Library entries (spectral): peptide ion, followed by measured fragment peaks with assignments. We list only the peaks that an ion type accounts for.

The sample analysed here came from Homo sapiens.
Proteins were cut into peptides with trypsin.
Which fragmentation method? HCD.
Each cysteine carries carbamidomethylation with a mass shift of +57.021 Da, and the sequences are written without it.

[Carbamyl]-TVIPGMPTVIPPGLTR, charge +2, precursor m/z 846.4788
    (104.0532, 5) [immonium M]
    (145.0602, 5) [b1]
    (155.0814, 20) [PG internal]
    (226.1185, 98) [b2-H2O]
    (244.1291, 72) [b2]
    (286.1219, 20) [PGM internal]
    (298.1773, 5) [PTV internal]
    (329.2182, 13) [a3]
    (357.2132, 55) [b3]
    (411.2604, 6) [PTVI internal]
    (484.2230, 3) [PGMPT internal]
    (511.2874, 11) [b5]
    (525.8191, 20) [y10++]
    (583.2903, 11) [PGMPTV internal]
    (591.3420, 3) [y11++]
    (640.3776, 74) [y6]
    (668.3763, 42) [y13++]
    (724.9177, 6) [y14++]
    (753.4610, 15) [y7]
    (852.5318, 3) [y8]
    (953.5757, 4) [y9]
    (1050.6305, 85) [y10]
    (1238.6979, 5) [y12]
    (1335.7450, 100) [y13]
Assignment confidence: almost certain